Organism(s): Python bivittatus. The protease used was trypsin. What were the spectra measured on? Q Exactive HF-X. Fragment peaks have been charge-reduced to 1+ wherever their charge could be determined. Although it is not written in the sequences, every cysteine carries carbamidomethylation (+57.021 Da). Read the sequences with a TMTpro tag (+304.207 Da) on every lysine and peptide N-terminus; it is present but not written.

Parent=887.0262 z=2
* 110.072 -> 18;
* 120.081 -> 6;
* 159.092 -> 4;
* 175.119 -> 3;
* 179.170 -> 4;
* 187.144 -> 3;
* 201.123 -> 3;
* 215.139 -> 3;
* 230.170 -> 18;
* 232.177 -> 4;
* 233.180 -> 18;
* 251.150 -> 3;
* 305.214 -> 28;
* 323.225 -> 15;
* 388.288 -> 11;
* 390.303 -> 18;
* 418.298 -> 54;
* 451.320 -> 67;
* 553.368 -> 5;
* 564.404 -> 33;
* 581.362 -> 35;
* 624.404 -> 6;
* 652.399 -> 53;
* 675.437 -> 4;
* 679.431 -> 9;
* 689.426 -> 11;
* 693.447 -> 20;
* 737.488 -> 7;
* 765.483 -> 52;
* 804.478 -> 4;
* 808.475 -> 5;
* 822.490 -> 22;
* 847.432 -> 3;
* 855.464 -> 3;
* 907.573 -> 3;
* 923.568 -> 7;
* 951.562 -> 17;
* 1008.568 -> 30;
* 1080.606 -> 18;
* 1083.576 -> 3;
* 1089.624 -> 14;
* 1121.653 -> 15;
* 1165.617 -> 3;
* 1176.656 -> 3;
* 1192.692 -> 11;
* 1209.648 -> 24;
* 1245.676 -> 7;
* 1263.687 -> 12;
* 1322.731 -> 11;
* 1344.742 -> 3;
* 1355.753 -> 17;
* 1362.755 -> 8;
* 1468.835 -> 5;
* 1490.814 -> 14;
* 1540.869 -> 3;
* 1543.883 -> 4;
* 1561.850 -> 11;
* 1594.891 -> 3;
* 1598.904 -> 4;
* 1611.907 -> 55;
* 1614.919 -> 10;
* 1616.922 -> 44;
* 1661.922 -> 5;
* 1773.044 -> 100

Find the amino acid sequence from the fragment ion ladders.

Precursor (2+) at m/z 887.0262: neutral mass 1772.038 Da.

y ions in order from the C-terminus, measured from water plus a proton (19.018):
y1 451.320: +432.302 = K(+304.21)
y2 564.404: +113.084 = L/I
y3 693.447: +129.043 = E
y4 822.490: +129.043 = E
y5 1008.568: +186.078 = W
y6 1121.653: +113.085 = L/I
y7 1192.692: +71.039 = A
y8 1355.753: +163.061 = Y
Going from the last y ion to the whole peptide (MH+): 417.29 = L/I with the terminal +304.21

From the N-terminus, the b series, with one proton (1.007) as its origin:
b1 418.298: +417.291 = L/I with the terminal +304.21
b2 581.362: +163.064 = Y
b3 652.399: +71.037 = A
b4 765.483: +113.084 = L/I
b5 951.562: +186.079 = W
b6 1080.606: +129.044 = E
b7 1209.648: +129.042 = E
b8 1322.731: +113.083 = L/I
From the last b ion up to MH+ less water: 432.30 = K(+304.21)

Peptide: LYALWEELK | calculated mass: 1772.037 Da. The steps do not tell L from I, so the letters chosen there are not shown by the ladders.

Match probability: 99%
Ions assigned:
y1 +K	451.320
y2 +L	564.404
y3 +E	693.447
y4 +E	822.490
y5 +W	1008.568
y6 +L	1121.653
y7 +A	1192.692
y8 +Y	1355.753
b1 +L	418.298
b2 +Y	581.362
b3 +A	652.399
b4 +L	765.483
b5 +W	951.562
b6 +E	1080.606
b7 +E	1209.648
b8 +L	1322.731
y3-H2O	675.437
y4-H2O	804.478
a1	390.303
a2	553.368
a3	624.404
a4	737.488
a5	923.568
precursor	1773.044
imm(W)	159.092
cleaved tag	305.214